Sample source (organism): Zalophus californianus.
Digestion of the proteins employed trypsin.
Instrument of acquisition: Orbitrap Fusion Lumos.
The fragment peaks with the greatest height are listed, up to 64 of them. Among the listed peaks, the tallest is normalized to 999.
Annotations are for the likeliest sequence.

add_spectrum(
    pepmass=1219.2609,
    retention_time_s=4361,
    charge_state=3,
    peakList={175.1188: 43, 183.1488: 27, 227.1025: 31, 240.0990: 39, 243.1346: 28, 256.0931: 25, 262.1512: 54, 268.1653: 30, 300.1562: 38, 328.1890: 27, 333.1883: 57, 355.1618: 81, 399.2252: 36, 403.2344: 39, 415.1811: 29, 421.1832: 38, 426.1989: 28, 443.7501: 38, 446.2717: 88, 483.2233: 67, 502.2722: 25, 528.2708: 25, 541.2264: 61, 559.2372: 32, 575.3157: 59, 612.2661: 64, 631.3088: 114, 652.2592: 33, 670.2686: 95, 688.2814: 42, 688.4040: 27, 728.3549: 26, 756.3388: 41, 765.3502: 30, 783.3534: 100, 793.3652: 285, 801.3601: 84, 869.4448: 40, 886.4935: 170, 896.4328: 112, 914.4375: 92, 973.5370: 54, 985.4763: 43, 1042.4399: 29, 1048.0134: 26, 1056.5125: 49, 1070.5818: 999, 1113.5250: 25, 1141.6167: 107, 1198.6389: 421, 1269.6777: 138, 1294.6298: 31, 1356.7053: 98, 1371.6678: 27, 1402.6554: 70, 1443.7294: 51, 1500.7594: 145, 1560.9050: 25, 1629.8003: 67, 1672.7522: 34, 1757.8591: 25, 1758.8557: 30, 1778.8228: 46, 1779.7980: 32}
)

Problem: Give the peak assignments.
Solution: y1 +R = 175.1188 | y2 +S = 262.1512 | y3 +A = 333.1883 | y4 +L = 446.2717 | y5 +E = 575.3157 | y6 +L = 688.4040 | y8 +PT = 886.4935 | y8(2+) = 443.7501 | y9 +S = 973.5370 | y10 +P = 1070.5818 | y11 +A = 1141.6167 | y12 +G = 1198.6389 | y13 +A = 1269.6777 | y14 +S = 1356.7053 | y15 +S = 1443.7294 | y16 +G = 1500.7594 | y17 +E = 1629.8003 | y18 +Q = 1757.8591 | y21(2+) +PEQ = 1056.5125 | y27(2+) = 1371.6678 | b6 = 559.2372 | b7 +E = 688.2814 | b8 +L = 801.3601 | b9 +L = 914.4375 | y21-17(2+) = 1048.0134 | b3-18 = 256.0931 | b5-18 = 426.1989 | b6-18 = 541.2264 | b7-18 = 670.2686 | b8-18 = 783.3534 | b9-18 = 896.4328 | internal-EP = 227.1025 | internal-EL = 243.1346 | internal-PLG = 268.1653 | internal-PEQ = 355.1618 | internal-SPTL = 399.2252 | internal-LGDE = 415.1811 | internal-PLGYAE = 631.3088 | y18 isotope = 1758.8557

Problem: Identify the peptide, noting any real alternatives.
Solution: EGSLGDELLPLGYAEPEQQEGSSAGAPSPTLELASR [99%]

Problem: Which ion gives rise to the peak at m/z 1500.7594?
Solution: That peak, m/z 1500.7594, is y16: the last 16 residues (GSSAGAPSPTLELASR), charge 1+.